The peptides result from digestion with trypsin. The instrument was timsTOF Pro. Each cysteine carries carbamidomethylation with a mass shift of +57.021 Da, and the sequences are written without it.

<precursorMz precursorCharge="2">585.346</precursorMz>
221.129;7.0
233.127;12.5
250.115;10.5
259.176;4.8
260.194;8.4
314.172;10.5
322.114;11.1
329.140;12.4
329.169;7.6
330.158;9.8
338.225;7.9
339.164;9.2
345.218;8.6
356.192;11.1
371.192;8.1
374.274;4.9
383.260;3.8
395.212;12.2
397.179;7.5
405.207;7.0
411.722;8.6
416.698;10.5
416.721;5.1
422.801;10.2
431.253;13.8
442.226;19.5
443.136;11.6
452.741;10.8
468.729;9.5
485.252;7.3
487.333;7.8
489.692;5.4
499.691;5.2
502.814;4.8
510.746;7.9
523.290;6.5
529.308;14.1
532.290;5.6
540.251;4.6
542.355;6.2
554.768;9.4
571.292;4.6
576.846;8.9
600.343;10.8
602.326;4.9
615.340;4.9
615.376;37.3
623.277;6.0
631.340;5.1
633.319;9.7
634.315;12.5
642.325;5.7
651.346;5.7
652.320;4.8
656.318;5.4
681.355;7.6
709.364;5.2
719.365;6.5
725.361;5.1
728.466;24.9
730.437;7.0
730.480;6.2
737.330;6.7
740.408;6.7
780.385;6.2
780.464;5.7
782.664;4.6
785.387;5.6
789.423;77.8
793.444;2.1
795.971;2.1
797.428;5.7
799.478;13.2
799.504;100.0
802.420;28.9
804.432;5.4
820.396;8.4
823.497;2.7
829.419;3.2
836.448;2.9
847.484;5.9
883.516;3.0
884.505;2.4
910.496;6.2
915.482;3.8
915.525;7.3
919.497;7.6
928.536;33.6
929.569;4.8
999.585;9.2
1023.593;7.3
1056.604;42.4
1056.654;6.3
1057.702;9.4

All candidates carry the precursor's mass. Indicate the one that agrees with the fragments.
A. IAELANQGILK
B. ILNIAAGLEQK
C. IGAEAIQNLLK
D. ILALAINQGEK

C, sequence IGAEAIQNLLK.

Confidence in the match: confident, 99%
Identified fragments: y2 at 260.194; int EAI at 314.172; int IQN at 356.192; b4 at 371.192; b5 at 442.226; y4 at 487.333; y5 at 615.376; y6 at 728.466; b8-NH3 at 780.385; b8 at 797.428; y7 at 799.504; b9 at 910.496; y8 at 928.536; y9 at 999.585; b10 at 1023.593; y10 at 1056.604